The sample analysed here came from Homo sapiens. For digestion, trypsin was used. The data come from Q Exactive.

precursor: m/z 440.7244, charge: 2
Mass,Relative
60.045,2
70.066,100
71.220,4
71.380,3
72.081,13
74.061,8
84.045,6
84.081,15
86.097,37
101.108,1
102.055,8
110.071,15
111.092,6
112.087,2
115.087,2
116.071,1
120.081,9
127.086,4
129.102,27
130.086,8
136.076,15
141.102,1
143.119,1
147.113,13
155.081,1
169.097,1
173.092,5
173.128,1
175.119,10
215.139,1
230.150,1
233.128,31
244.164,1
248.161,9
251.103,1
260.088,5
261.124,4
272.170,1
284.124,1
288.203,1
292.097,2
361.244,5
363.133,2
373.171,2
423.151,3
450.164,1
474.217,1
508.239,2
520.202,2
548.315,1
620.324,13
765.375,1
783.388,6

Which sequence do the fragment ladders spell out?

Charge 2+ and m/z 440.7244 put the neutral mass of the precursor at 879.434 Da.

From a start of water plus a proton (19.018), the y ions read from the C-terminal end:
y1 147.113: +128.095 = K
y2 248.161: +101.048 = T
y3 361.244: +113.083 = L/I
y 620.324: +259.080 = a gap that may be M + Q (this step gives no order)
y 783.388: +163.064 = Y
Between the last y ion and the whole peptide (MH+): 97.05 = P

b series, N-terminal end first, starting from the mass of a proton (1.007):
b2 261.124: +260.117 = a gap that may be L/I + M(+15.99), or P + Y (this step gives no order)
b 520.202: +259.078 = a stretch of undetermined residues
Delta mass, final b ion to full peptide (MH+ minus water): 342.23 = a stretch of undetermined residues

What the steps support is PY(259.078 Da)LTK; they leave the rest open. L = Leu or Ile.

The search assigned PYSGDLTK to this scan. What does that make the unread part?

SGD weighs 259.080, for the gap of 259.078.
The whole peptide comes to 879.434 Da, against 879.434 measured.

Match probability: 98%
Matched peaks: 70.066 (immonium P); 86.097 (immonium L/I); 233.128 (a2); 129.102 (y1-H2O); 84.081 (immonium K-NH3); 136.076 (immonium Y); 147.113 (y1); 620.324 (y6); 248.161 (y2); 130.086 (y1-NH3); 74.061 (immonium T); 783.388 (y7); 260.088 (internal SGD); 361.244 (y3); 261.124 (b2); 423.151 (internal YSGD); 520.202 (b5); 373.171 (internal SGDL); 60.045 (immonium S); 215.139 (internal LT); 251.103 (internal YS); 101.108 (immonium K); 230.150 (y2-H2O); 765.375 (y7-H2O)